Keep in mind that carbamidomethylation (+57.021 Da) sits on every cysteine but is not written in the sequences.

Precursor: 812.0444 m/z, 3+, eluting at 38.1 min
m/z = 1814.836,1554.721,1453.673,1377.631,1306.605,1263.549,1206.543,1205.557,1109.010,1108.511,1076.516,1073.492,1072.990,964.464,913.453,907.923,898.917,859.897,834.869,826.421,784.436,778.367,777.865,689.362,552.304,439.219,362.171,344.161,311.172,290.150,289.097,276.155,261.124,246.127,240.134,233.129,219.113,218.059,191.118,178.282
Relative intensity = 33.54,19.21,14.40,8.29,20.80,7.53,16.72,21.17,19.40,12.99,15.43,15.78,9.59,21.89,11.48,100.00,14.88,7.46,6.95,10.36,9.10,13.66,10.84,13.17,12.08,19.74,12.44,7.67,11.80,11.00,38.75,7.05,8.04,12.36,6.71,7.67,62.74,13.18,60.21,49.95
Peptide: FAAGCLPYTFTEYSHHLYEK, probability 0.99
Calculated monoisotopic mass: 2433.1100 Da | Share of listed intensity explained: 82% | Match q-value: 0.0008 | Order not fixed by the main ion series: F1-A2, G4-C5, P7-Y8, E19-K20
Peak identities: 191.118 a2 | 218.059 internal-GC | 219.113 b2 | 233.129 internal-PY-CO | 261.124 internal-PY | 276.155 y2 | 289.097 internal-AGC | 290.150 b3 | 344.161 internal-PYT-H2O | 362.171 internal-PYT | 439.219 y3 | 552.304 y4 | 689.362 y5 | 777.865 y12^2+ | 778.367 y12^2+ isotope | 826.421 y6 | 898.917 y14-H2O^2+ | 907.923 y14^2+ | 913.453 y7 | 964.464 y15^2+ | 1072.990 y17^2+ | 1073.492 y17^2+ isotope | 1076.516 y8 | 1108.511 y18^2+ | 1109.010 y18^2+ isotope | 1205.557 y9 | 1306.605 y10 | 1453.673 y11 | 1554.721 y12 | 1814.836 y14

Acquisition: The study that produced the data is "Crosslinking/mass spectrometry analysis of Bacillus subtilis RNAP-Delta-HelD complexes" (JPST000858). Recorded for this sample: organism: Bacillus subtilis; material: purified RNA polymerase complex; genotype: RNAP from helD and rpoE (delta) deletion strain; treatment: none (RNAP alone); extract: SEC-enriched crosslinked peptides; fraction: SEC fraction 7. The protease here was trypsin. Data were collected on Orbitrap Fusion Lumos.